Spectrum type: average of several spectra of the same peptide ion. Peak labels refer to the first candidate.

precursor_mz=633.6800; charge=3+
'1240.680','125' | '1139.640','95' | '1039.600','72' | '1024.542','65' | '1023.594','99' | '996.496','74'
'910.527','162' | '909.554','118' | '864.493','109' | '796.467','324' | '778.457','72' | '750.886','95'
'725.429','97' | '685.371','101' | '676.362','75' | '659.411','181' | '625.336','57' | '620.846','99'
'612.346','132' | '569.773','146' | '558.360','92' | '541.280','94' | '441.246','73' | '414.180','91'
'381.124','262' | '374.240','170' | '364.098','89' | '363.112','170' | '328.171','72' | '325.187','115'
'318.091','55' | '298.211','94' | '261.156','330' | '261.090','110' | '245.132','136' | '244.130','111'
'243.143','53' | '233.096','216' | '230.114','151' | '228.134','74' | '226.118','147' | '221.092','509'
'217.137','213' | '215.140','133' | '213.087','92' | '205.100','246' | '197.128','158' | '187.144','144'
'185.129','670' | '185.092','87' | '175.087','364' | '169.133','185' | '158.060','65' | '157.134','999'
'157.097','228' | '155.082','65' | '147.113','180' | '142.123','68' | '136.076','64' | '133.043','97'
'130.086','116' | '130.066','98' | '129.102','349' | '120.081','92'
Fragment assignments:
* 157.134 = a2
* 185.129 = b2
* 129.102 = y1-H2O
* 261.156 = y2
* 796.467 = y7
* 205.100 = int(TM-CO)
* 233.096 = int(TM)
* 659.411 = y6
* 147.113 = y1
* 374.240 = y3
* 197.128 = int(LT-H2O)
* 187.144 = int(LT-CO)
* 215.140 = int(LT)
* 1240.680 = y11
* 909.554 = y8
* 130.086 = y1-NH3
* 244.130 = y2-NH3
* 261.090 = int(ME)
* 685.371 = y12(2+)
* 620.846 = y11(2+)
* 1139.640 = y10
* 750.886 = y13(2+)
* 298.211 = b3
* 558.360 = y5
* 676.362 = y12-H2O(2+)
* 228.134 = int(LN)
* 778.457 = y7-H2O
* 243.143 = y2-H2O
Matches: {"ALLTMETTEIHTAILNK": 0.99}
PTMs: none; Formula: C83H143N21O27S

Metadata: The sample derives from Escherichia coli. MS/MS fragmentation: HCD.